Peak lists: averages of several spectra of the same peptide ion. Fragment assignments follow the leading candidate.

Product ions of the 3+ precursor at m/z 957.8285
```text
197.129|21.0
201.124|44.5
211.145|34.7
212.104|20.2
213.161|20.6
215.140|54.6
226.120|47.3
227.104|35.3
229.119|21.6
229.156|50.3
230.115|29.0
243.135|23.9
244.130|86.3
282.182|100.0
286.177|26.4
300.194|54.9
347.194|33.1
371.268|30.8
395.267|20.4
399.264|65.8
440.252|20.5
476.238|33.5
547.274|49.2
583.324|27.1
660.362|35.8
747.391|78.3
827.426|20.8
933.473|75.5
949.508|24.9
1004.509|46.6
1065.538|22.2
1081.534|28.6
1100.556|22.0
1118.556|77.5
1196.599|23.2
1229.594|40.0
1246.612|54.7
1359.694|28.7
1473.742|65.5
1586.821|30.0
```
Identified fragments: 201.124 (b2+); 213.161 (int. VI); 226.120 (int. PQ); 282.182 (b3-H2O+); 286.177 (int. SVV); 300.194 (b3+); 347.194 (y3+); 371.268 (a4+); 399.264 (b4+); 476.238 (y4+); 547.274 (y5+); 660.362 (y6+); 747.391 (y7+); 933.473 (y8+); 1004.509 (y9+); 1118.556 (y10+); 1229.594 (y11-NH3+); 1246.612 (y11+); 1359.694 (y12+); 1473.742 (y13+); 1586.821 (y14+)
Proposed peptide: LSVVIGSSPQMWLNLQNAWSLAEAEK (confident)
Molecular formula: C129H203N33O39S; Calculated mass: 2870.4637 Da; Explained intensity: 64%; Cleavages seen: 15 of 25; Source protein: Uncharacterized HTH-type transcriptional regulator YddM (yddM, P67699); Taxon: Escherichia coli; Order taken from the database: L1-S2, I5-W12, A24-K26

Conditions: The sample comes from Escherichia coli. Frag. method: HCD.